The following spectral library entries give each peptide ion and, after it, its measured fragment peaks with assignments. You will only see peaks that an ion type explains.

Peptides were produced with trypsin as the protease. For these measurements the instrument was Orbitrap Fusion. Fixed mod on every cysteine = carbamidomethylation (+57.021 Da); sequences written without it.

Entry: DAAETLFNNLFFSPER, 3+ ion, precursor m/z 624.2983
120.079 230 immonium F
159.079 101 a2
185.092 101 SP internal
187.072 364 b2
201.108 110 y3 2+
258.104 129 b3
401.221 67 y3
471.212 67 y4-NH3
488.246 245 y4
583.271 211 b6-H2O
601.283 67 b6
782.383 999 y6
895.477 144 y7
959.403 110 b9-NH3
976.430 101 b9
1009.509 134 y8
1270.614 56 y10
Confidence in the match: 0.99

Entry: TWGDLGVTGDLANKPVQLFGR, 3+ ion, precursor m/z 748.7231
159.091 143 immonium W
244.107 58 WG internal
260.140 530 a2
274.105 94 TGD internal
288.133 193 b2
343.162 156 GDLG internal
345.161 70 b3
359.135 73 WGD internal
379.206 96 y3
387.189 49 TGDL internal
442.171 63 b4-H2O
460.184 136 b4
612.278 85 b6-H2O
620.343 124 y5
807.956 72 y15 2+
816.473 999 y7
893.016 144 y17 2+
944.564 180 y8
970.036 75 y19-H2O 2+
979.026 406 y19 2+
1058.606 242 y9
1129.648 483 y10
1242.735 84 y11
1357.760 63 y12
1414.792 217 y13
1498.811 52 y14-NH3
1515.831 288 y14
1671.923 507 y16
Confidence in the match: 0.99

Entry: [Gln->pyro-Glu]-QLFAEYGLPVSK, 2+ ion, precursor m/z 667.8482
120.080 932 immonium F
136.075 210 immonium Y
197.127 167 a2
201.090 201 AE internal
221.092 135 YG internal
234.147 109 y2
344.195 135 a3
348.157 95 FAE internal
372.195 999 b3
412.257 180 y4-H2O
443.231 279 b4
543.359 135 y5
572.273 201 b5
600.380 339 y6
763.423 728 y7
774.351 95 b7-H2O
874.472 235 y8-H2O
892.471 378 y8
963.518 234 y9
Confidence in the match: 0.99